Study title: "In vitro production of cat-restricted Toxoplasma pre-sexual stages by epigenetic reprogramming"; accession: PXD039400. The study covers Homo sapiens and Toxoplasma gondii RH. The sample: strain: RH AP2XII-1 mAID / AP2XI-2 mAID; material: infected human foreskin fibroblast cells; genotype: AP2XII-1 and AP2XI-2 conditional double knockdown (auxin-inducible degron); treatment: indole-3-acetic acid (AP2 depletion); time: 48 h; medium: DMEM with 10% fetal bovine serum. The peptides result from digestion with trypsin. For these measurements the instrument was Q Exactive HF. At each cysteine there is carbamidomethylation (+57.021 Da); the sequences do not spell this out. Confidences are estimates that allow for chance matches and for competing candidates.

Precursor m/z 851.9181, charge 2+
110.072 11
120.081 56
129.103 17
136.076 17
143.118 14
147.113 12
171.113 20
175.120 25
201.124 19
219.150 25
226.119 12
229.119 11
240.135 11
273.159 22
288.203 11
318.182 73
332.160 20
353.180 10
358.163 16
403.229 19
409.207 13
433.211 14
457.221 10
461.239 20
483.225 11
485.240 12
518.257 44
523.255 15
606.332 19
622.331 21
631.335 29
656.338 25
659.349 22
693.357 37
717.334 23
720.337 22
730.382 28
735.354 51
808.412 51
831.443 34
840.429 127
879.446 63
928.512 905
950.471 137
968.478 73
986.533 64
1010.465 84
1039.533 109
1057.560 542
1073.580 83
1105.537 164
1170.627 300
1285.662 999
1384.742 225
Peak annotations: y(1) +K = 147.113, y(4) +QW(diox)L = 606.332, y(5) +S = 693.357, y(6) +F = 840.429, y(7) +Q = 968.478, y(8) +H = 1105.537, b(6) = 735.354, b(8) +QF = 1010.465, y(1)-H2O = 129.103, y(3)-NH3 = 461.239, y(7)-H2O = 950.471, b(3)-H2O = 332.160, b(4)-H2O = 433.211, b(6)-H2O = 717.334, imm(H) = 110.072, imm(F) = 120.081
Peptide call: TTFTFHQFSQW(diox)LK
Match confidence: fairly confident
Modified residues: dioxidation on W11 | Molecular formula: C81H111N19O22 | Mass error: +3.8 ppm | Observed mass: 1701.822 Da | Order not shown by the fragments: T1-F5, Q10-L12